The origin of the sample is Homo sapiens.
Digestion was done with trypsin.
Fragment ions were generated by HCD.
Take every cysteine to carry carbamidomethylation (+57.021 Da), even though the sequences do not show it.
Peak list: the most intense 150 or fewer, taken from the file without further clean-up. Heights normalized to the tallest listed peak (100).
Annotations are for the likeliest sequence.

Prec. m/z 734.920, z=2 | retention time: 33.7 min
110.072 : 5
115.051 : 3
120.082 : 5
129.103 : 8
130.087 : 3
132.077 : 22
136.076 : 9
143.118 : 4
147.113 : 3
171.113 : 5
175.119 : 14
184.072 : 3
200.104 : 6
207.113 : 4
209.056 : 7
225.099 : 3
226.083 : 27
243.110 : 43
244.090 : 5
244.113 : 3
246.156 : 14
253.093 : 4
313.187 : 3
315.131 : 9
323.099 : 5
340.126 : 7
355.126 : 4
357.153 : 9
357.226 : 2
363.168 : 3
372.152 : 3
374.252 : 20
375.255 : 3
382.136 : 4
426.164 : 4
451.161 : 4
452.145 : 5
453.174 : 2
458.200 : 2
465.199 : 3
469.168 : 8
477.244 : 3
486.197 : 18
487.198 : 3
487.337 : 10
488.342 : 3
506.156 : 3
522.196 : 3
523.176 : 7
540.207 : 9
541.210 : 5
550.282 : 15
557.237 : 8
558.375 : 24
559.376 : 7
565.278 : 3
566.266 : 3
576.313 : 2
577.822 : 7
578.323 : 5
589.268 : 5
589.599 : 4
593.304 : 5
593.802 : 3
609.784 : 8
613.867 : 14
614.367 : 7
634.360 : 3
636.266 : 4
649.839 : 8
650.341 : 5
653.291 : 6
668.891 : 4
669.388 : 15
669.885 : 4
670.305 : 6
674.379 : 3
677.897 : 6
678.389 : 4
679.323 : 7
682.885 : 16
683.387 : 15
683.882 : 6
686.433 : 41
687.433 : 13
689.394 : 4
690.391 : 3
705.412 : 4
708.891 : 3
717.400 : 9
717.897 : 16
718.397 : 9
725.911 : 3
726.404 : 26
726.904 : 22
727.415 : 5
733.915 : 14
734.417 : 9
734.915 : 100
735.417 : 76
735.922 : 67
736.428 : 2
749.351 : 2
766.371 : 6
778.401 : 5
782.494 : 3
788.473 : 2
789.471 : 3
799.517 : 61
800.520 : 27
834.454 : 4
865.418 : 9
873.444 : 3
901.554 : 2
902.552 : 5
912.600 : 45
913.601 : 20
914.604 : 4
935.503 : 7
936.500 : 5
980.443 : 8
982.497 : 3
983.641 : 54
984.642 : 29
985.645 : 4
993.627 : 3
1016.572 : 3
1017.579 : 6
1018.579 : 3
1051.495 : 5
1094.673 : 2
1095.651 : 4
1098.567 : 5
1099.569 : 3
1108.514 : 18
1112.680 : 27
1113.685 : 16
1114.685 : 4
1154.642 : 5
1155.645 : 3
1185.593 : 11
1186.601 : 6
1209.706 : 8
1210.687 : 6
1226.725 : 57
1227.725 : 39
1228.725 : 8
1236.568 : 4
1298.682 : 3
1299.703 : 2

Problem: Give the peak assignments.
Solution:
y1	175.119
y2	246.156
y3	374.252
y4	487.337
y5	558.375
y6	686.433
y7	799.517
y8	912.600
y9	983.641
y10	1112.680
y11	1226.725
y11 2+	613.867
y12 2+	677.897
b2	243.110
b3	357.153
b4	486.197
b5	557.237
b9	982.497
y3-NH3	357.226
y7-NH3	782.494
y10-H2O	1094.673
y10-NH3	1095.651
y11-NH3	1209.706
y12-H2O 2+	668.891
y12-NH3 2+	669.388
b2-H2O	225.099
b2-NH3	226.083
b3-NH3	340.126
b4-NH3	469.168
b5-NH3	540.207
b6-NH3	653.291
b7-NH3	766.371
a4	458.200
p-H2O 2+	725.911
p-NH3 2+	726.404
p 2+	734.915
internal QA	200.104
internal LQA	313.187
internal NEA	315.131
internal QNE	372.152
b2 isotope	244.113
y3 isotope	375.255
b4 isotope	487.198
y4 isotope	488.342
b5-NH3 isotope	541.210
y5 isotope	559.376
y11 2+ isotope	614.367
y12-NH3 2+ isotope	669.885
y6 isotope	687.433
p-NH3 2+ isotope	726.904
p 2+ isotope	735.417
p 2+ 2nd isotope	735.922
p 2+ 3rd isotope	736.428
y7 isotope	800.520
y8 isotope	913.601
y8 2nd isotope	914.604
y9 isotope	984.642
y9 2nd isotope	985.645
y10 isotope	1113.685
y10 2nd isotope	1114.685
y11 isotope	1227.725
y11 2nd isotope	1228.725

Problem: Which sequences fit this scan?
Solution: NQNEALLQAIKAR
Estimated confidence: 0.99